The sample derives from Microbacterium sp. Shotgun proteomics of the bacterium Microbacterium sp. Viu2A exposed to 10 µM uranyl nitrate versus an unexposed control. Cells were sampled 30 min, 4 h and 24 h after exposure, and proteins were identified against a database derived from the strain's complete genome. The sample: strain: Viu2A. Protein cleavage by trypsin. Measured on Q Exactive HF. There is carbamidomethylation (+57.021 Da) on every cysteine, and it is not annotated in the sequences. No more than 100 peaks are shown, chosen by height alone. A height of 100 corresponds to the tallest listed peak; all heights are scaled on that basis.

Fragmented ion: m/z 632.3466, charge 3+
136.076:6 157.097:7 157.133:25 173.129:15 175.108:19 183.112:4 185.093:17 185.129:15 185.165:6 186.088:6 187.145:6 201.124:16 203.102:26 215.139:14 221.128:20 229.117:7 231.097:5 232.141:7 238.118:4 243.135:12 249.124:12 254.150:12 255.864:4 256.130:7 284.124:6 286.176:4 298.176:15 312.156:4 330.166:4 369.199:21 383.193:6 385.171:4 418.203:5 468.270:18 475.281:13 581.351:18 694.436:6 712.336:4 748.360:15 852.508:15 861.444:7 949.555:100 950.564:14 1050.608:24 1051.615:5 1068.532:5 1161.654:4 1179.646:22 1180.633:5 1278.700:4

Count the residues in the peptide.
A total of 18 residues.

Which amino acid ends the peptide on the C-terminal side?
Arginine, i.e. R.

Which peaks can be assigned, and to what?
173.129: int(TV-CO); 175.108: a2; 183.112: int(TV-H2O); 185.093: b2-H2O; 187.145: int(TI-CO); 201.124: int(TV); 203.102: b2; 215.139: int(TI); 229.117: int(VE); 231.097: int(ET); 232.141: y2; 238.118: int(TPG-H2O); 243.135: int(IE); 256.130: int(TPG); 298.176: b3-H2O; 312.156: int(TVE-H2O); 330.166: int(TVE); 369.199: y3; 385.171: int(ETPG); 468.270: y4; 475.281: y9++; 581.351: y5; 694.436: y6; 852.508: y8; 949.555: y9; 950.564: y9 M+1; 1050.608: y10; 1051.615: y10 M+1; 1179.646: y11; 1278.700: y12

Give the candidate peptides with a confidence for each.
TTIEATVETPGTILVHGR (confident)

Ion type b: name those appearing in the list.
b2.

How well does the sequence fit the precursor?
From the calculated m/z, 632.3459, an error of +1.0 ppm follows.